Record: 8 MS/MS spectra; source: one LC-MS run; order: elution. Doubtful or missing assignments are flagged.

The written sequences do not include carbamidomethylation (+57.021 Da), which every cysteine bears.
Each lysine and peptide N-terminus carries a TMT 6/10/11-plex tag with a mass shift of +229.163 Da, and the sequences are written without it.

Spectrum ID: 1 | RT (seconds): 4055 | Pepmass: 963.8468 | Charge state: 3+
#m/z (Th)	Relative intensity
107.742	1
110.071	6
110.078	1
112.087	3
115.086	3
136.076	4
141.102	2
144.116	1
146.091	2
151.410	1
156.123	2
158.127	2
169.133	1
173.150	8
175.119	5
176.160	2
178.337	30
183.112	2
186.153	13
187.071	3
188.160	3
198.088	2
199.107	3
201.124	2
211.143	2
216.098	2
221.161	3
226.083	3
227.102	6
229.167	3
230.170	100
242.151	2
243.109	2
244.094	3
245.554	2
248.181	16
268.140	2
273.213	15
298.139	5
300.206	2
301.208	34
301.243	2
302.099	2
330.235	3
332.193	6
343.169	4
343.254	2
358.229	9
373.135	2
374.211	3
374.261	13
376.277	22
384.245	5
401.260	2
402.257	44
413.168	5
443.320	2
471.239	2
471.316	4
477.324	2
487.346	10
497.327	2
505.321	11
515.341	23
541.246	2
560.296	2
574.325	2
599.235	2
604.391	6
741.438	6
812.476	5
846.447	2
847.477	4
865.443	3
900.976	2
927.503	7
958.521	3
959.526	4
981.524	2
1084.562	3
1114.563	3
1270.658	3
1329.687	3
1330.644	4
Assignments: 112.087: immonium R-NH3 | 230.170: intact tag | 244.094: int ADG | 273.213: a1+ | 298.139: int PEA | 301.208: b1+ | 302.099: int DGE | 373.135: int EADG | 374.261: a2+ | 376.277: y1+ | 384.245: b2-H2O+ | 402.257: b2+ | 413.168: int PEAD | 487.346: a3+ | 497.327: b3-H2O+ | 505.321: y2+ | 515.341: b3+ | 599.235: int PEADGE | 604.391: y3+ | 741.438: b5+ | 812.476: b6+ | 847.477: y5+ | 927.503: b7+
Candidate: ATLPEADGERQSIMAIQNEVEK isolated at M+2 [about even]; else ATLPEADGERQ(+0.98)SIMAIQNEVEK isolated at M+1 [about even]
Protein: Alpha-actinin-2 (ACTN2, P35609)
Measured neutral mass: 2888.519 Da (M+2 peak)

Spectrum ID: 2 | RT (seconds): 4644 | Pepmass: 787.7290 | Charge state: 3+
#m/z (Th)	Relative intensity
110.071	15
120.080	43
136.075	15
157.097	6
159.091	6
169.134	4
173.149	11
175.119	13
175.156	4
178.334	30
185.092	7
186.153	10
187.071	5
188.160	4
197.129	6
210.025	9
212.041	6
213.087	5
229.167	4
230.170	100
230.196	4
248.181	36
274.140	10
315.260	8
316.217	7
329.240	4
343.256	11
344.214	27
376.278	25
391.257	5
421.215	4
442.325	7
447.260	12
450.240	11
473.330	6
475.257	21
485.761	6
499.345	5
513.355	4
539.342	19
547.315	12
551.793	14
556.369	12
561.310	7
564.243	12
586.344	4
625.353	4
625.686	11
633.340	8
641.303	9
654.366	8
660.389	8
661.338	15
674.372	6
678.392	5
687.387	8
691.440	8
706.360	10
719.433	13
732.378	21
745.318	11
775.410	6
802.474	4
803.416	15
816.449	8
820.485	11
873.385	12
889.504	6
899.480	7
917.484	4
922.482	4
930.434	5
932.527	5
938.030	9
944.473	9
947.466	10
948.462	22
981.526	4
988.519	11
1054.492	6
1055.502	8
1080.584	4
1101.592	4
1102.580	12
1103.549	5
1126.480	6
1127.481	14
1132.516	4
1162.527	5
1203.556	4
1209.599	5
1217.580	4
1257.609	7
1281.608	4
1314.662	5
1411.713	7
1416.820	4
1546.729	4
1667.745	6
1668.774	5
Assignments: 120.080: immonium F | 136.075: immonium Y | 159.091: immonium W | 230.170: intact tag | 316.217: a1+ | 344.214: b1+ | 376.278: y1+ | 447.260: a2+ | 475.257: b2+ | 539.342: y2+ | 633.340: a3+ | 654.366: y3+ | 661.338: b3+ | 706.360: y11++ | 732.378: b4+ | 803.416: b5+ | 981.526: y7+ | 1080.584: y8+ | 1281.608: b9+ | 1314.662: y10+ | 1411.713: y11+
Candidate: NMWAAFPPDVGGNVDYK plus a sodium ion in place of a proton (+21.982 Da), site not determined [highly likely]
Protein: Myosin regulatory light chain 11 (MYL11, Q96A32)
Measured neutral mass: 2360.165 Da

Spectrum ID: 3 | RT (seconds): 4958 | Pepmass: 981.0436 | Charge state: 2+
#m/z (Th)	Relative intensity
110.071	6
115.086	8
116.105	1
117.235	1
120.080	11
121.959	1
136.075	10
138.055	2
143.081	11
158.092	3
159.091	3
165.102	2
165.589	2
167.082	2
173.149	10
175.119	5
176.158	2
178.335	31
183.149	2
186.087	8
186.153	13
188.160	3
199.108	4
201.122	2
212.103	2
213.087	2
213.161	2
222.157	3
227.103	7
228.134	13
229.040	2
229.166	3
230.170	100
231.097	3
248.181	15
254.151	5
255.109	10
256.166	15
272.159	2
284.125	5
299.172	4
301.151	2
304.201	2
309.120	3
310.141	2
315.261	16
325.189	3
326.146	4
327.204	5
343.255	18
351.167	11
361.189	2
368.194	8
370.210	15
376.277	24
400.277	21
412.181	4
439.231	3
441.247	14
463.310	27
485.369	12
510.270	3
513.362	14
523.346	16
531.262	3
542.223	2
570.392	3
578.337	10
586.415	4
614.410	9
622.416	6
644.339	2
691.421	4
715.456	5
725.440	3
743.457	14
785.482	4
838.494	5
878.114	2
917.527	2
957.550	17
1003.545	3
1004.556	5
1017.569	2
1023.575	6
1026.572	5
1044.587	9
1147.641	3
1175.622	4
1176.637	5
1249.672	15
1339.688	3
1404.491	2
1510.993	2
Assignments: 120.080: immonium F | 136.075: immonium Y | 230.170: intact tag | 254.151: int GLT-H2O | 272.159: int GLT | 315.261: a1+ | 343.255: b1+ | 376.277: y1+ | 400.277: b2+ | 485.369: a3+ | 513.362: b3+ | 523.346: y2+ | 586.415: a4+ | 614.410: b4+ | 622.416: y3+ | 715.456: a5+ | 725.440: b5-H2O+ | 743.457: b5+ | 785.482: y4+ | 957.550: b7+ | 1003.545: y6+ | 1004.556: y6+ 13C | 1026.572: b8-H2O+ | 1044.587: b8+ | 1175.622: b9+
Candidate: LGLTEVDSMYVFK isolated at M+1 [highly likely]
Protein: Calsequestrin-1 (CASQ1, P31415)
Measured neutral mass: 1960.073 Da (M+1 peak)

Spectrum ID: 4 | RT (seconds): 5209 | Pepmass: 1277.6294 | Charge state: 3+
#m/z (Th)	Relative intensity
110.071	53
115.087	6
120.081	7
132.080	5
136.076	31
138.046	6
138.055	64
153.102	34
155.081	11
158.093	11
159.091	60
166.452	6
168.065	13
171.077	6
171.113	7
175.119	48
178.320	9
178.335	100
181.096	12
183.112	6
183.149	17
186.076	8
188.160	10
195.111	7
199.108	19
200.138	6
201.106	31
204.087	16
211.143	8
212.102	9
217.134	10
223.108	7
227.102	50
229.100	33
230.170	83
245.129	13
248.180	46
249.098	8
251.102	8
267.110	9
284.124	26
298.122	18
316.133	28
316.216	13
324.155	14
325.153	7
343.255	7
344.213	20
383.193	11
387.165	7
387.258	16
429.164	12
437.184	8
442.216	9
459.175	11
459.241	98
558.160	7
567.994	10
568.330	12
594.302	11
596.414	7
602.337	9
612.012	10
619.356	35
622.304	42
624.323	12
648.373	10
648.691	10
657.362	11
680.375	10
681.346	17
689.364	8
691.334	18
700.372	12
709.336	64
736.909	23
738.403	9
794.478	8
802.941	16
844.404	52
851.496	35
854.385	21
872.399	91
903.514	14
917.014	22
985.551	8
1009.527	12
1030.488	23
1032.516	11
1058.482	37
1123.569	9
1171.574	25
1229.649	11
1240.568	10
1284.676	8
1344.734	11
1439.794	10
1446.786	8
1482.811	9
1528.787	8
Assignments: 120.081: immonium F | 136.076: immonium Y | 158.093: y1-NH3+ | 159.091: immonium W | 175.119: y1+ | 230.170: intact tag | 298.122: int PMS-H2O | 316.133: int PMS | 316.216: a1+ | 324.155: int PEP | 344.213: b1+ | 437.184: int SYW | 442.216: b2-NH3+ | 459.241: b2+ | 602.337: y5-NH3+ | 619.356: y5+ | 622.304: b3+ | 681.346: a4+ | 691.334: b4-H2O+ | 709.336: b4+ | 844.404: a5+ | 854.385: b5-H2O+ | 872.399: b5+ | 985.551: y8-NH3+ | 1030.488: a6+ | 1058.482: b6+ | 1171.574: b7+ | 1482.811: y13-NH3+
Candidate: NDYSYWLSTPEPMPMSMAPITGENIRPFISR isolated at M+1 [highly likely]
Protein: Collagen alpha-1(IV) chain (COL4A1, P02462)
Measured neutral mass: 3829.866 Da (M+1 peak)

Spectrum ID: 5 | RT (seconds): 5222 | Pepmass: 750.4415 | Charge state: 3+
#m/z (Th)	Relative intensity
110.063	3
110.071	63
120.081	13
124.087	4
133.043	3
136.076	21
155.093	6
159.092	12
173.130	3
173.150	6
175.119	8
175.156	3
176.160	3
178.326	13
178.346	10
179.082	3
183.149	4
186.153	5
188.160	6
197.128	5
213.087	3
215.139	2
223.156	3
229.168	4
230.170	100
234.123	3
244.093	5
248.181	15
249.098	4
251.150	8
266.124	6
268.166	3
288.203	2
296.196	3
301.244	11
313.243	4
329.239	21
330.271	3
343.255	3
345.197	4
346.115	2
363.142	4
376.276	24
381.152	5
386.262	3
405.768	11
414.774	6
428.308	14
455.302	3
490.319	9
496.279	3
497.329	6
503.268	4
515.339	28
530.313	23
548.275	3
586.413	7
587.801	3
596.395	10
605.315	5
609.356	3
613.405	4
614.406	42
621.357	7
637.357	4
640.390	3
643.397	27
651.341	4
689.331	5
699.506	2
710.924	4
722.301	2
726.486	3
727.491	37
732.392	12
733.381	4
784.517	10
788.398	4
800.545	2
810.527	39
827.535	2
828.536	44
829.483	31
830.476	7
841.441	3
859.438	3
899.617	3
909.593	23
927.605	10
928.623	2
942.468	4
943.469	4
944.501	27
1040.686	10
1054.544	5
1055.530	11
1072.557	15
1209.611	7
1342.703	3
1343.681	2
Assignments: 110.071: immonium H | 159.092: immonium W | 197.128: int LT-H2O | 215.139: int LT | 223.156: int LH-CO | 230.170: intact tag | 244.093: int QD | 251.150: int LH | 266.124: int HQ | 301.244: a1+ | 329.239: b1+ | 376.276: y1+ | 381.152: int HQD | 428.308: b2+ | 497.329: b3-H2O+ | 515.339: b3+ | 530.313: y3+ | 586.413: a4+ | 596.395: b4-H2O+ | 605.315: y8++ | 614.406: b4+ | 643.397: y4+ | 710.924: b11++ | 727.491: b5+ | 800.545: a6+ | 810.527: b6-H2O+ | 828.536: b6+ | 829.483: y5+ | 899.617: a7+ | 909.593: b7-H2O+ | 927.605: b7+ | 944.501: y6+ | 1040.686: b8+ | 1054.544: y7-H2O+ | 1055.530: y7-NH3+ | 1072.557: y7+ | 1209.611: y8+
Candidate: VVSVLTVLHQDWLN(-17.03)GK [more likely than not]
Measured neutral mass: 2248.303 Da

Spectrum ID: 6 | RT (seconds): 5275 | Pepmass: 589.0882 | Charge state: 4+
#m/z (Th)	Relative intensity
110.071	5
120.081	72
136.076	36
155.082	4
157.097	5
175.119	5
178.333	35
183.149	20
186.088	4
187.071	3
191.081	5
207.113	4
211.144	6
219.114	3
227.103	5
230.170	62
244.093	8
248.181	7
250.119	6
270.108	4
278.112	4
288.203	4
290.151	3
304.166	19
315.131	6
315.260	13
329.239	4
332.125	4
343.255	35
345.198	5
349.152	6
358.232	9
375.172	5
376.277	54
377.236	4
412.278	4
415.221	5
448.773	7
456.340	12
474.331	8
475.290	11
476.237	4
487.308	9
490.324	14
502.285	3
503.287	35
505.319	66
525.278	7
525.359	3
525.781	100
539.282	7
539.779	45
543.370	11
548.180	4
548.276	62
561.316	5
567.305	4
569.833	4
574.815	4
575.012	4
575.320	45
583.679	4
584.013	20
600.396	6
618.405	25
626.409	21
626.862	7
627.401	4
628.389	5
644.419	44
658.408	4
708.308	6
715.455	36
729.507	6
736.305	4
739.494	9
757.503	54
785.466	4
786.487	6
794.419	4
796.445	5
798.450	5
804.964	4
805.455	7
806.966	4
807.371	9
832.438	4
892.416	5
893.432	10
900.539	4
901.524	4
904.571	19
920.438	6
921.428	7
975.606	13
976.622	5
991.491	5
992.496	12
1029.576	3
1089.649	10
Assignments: 120.081: immonium F | 136.076: immonium Y | 183.149: int PI-CO | 186.088: int AN | 187.071: int AD | 211.144: int PI | 219.114: int FA | 230.170: intact tag | 244.093: int GAD | 250.119: int NY-CO | 278.112: int NY | 315.131: int AGAD | 315.260: a1+ | 343.255: b1+ | 349.152: int ANY | 358.232: y4++ | 376.277: y1+ | 456.340: b2+ | 487.308: y2-H2O+ | 505.319: y2+ | 525.359: b3-H2O+ | 543.370: b3+ | 600.396: y3-H2O+ | 618.405: y3+ | 626.409: b4-H2O+ | 644.419: b4+ | 715.455: y4+ | 729.507: a5+ | 739.494: b5-H2O+ | 757.503: b5+ | 786.487: y5+ | 901.524: y6+ | 904.571: b6+ | 975.606: b7+ | 1029.576: y8+ | 1089.649: b8+
Candidate: LLSTLFANYAGADAPIEK isolated at M+1 [almost certain]
Protein: Myosin-7 (MYH7, P12883)
Measured neutral mass: 2352.324 Da (M+1 peak)

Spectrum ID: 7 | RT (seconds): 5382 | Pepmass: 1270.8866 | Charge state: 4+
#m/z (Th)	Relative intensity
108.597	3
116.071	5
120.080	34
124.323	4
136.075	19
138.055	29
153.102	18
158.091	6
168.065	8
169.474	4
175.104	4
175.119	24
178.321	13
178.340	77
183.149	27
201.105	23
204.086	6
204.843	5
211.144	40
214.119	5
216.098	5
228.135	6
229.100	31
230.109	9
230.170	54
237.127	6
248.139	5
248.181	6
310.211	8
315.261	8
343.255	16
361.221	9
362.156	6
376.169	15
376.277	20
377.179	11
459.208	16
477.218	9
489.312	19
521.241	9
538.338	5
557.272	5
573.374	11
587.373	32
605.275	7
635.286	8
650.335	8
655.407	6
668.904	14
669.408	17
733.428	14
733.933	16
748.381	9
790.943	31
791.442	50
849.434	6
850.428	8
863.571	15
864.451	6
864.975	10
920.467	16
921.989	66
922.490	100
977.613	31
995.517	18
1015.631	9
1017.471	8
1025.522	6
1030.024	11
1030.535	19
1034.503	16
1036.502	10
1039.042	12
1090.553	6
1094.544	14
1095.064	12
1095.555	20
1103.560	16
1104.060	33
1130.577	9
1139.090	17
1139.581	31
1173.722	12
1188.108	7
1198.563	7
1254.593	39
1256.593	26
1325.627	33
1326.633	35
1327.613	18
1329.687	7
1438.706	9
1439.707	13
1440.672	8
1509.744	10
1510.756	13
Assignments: 120.080: immonium F | 136.075: immonium Y | 158.091: y1-NH3+ | 175.119: y1+ | 183.149: int PL-CO | 201.105: int PM-CO | 211.144: int PL | 214.119: int VN | 216.098: int NT | 228.135: int LN | 229.100: int PM | 230.170: intact tag | 310.211: int PLV | 315.261: a1+ | 343.255: b1+ | 361.221: y3+ | 376.169: int PMF | 377.179: int FTQ | 477.218: int PMFT | 489.312: b4++ | 521.241: y4+ | 587.373: b6++ | 605.275: int PMFTQ | 635.286: y5+ | 668.904: b7++ | 669.408: b7++ 13C | 733.428: b8++ | 733.933: b8++ 13C | 748.381: y6+ | 790.943: b9++ | 791.442: b9++ 13C | 849.434: y7+ | 863.571: b3+ | 920.467: y8+ | 921.989: b11++ | 922.490: b11++ 13C | 977.613: b4+ | 995.517: b12++ | 1017.471: y9-NH3+ | 1030.024: b13-H2O++ | 1030.535: b13-NH3++ | 1034.503: y9+ | 1039.042: b13++ | 1090.553: y20-NH3++ | 1094.544: b14-H2O++ | 1095.064: b14-NH3++ | 1103.560: b14++ | 1104.060: b14++ 13C | 1130.577: b15-NH3++ | 1139.090: b15++ | 1139.581: b15++ 13C | 1173.722: b6+ | 1254.593: y11+ | 1325.627: y12+ | 1326.633: b18++ | 1438.706: y13+ | 1439.707: y13+ 13C | 1509.744: y14+ | 1510.756: y14+ 13C
Candidate: IYKNPVYEDFDFSEAPMFTQPLVNTYAIAGYNATLNCSVR isolated at M+3 [more likely than not]; else IYKNPVYEDFDFSEAPMFTQPLVN(+0.98)TYAIAGYNATLNCSVR isolated at M+2 [less likely]
Protein: Myosin-binding protein C, slow-type (MYBPC1, Q00872)
Measured neutral mass: 5079.517 Da (M+3 peak)

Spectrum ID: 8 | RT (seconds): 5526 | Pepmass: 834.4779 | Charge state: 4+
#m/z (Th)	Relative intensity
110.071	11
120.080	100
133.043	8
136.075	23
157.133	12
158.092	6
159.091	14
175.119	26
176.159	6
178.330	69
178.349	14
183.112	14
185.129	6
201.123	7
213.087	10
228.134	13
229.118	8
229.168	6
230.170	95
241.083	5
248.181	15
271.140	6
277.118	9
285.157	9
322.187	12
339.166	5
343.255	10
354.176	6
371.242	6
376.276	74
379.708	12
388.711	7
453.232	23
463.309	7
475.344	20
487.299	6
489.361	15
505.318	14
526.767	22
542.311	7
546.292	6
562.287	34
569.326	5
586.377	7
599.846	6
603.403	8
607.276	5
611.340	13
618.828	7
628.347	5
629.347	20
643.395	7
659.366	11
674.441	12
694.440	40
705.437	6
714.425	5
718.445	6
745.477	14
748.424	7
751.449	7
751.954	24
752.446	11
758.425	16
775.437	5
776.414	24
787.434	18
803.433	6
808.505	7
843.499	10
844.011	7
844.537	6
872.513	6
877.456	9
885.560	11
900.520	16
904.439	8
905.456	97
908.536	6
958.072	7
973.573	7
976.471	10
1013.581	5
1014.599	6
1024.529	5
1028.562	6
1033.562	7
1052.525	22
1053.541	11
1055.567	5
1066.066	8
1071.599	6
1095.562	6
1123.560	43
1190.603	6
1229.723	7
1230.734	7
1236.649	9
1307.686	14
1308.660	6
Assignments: 120.080: immonium F | 157.133: int AL-CO | 185.129: int AL | 201.123: int VE-CO | 228.134: int QV | 229.118: int VE | 230.170: intact tag | 271.140: int AAQ | 277.118: int FE | 376.276: y1+ | 475.344: y2+ | 487.299: y7++ | 542.311: b4+ | 586.377: y3-NH3+ | 603.403: y3+ | 611.340: b5-H2O+ | 629.347: b5+ | 643.395: int LN(+0.98)GK | 674.441: y4+ | 694.440: y9++ | 745.477: y5+ | 748.424: a6+ | 751.954: y10++ | 776.414: b6+ | 844.011: y12++ | 844.537: y6+ | 877.456: a7+ | 905.456: b7+ | 908.536: y13++ | 958.072: y14++ | 1014.599: y15++ | 1024.529: a8+ | 1052.525: b8+ | 1095.562: a9+ | 1123.560: b9+ | 1236.649: b10+ | 1307.686: b11+
Candidate: GPGTSFEFALAIVEALN(+0.98)GKEVAAQVK [almost certain]
Protein: Parkinson disease protein 7 (PARK7, Q99497)
Measured neutral mass: 3333.882 Da

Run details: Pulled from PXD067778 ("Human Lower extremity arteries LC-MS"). The sample derives from Homo sapiens. The study screens proteins in lower extremity arteries from patients with type 2 diabetes and from non-diabetic controls to find therapeutic targets for diabetic vascular complications. Three diabetic and three control artery samples, obtained at amputation, were labelled with a 6-plex TMT and measured together in repeated injections. Sample conditions: material: lower extremity artery. Digested with trypsin. Tandem mass spectra were obtained on TripleTOF 5600 by means of HCD fragmentation.